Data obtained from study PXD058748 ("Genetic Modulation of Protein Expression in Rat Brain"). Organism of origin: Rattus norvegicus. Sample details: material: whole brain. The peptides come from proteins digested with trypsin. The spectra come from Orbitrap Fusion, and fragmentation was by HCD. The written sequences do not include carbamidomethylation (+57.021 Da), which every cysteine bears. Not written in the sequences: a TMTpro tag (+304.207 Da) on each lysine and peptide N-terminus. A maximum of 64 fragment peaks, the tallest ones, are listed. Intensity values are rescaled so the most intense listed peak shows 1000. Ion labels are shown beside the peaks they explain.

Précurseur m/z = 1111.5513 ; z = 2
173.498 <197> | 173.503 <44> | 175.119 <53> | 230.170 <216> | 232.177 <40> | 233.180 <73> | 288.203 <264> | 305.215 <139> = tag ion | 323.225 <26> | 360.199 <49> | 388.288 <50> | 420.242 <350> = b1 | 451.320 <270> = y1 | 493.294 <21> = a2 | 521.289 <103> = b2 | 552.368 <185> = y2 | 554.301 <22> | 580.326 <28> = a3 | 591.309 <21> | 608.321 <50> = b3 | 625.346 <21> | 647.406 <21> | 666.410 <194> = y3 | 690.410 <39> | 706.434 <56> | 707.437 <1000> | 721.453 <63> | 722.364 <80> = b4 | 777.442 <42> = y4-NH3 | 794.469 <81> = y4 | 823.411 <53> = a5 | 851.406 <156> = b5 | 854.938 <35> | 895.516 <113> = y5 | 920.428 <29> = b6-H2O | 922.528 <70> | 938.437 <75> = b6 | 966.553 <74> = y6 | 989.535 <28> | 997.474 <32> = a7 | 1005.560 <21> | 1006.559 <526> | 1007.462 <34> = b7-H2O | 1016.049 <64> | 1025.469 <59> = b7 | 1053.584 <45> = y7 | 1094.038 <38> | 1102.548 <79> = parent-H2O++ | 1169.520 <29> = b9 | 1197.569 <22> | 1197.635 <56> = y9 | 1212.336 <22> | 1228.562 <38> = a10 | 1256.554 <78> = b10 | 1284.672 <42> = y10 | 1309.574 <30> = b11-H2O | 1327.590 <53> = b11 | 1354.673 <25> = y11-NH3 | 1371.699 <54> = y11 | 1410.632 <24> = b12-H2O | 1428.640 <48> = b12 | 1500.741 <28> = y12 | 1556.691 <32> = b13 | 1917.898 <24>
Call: DTSNESSSGSATQNTK, probability 99%
PTMs: only the fixed ones; Formula: C76[13C]14H150N22[15N]4O38; Theoretical neutral mass: 2221.0955 Da; Precursor mass error: -3.4 ppm; Bonds covered: 14 of 15; Protein: Muscarinic acetylcholine receptor M4 (Chrm4, P08485); Location: 290-305; Species: Rattus norvegicus; Residues whose order the peaks leave open: S8-G9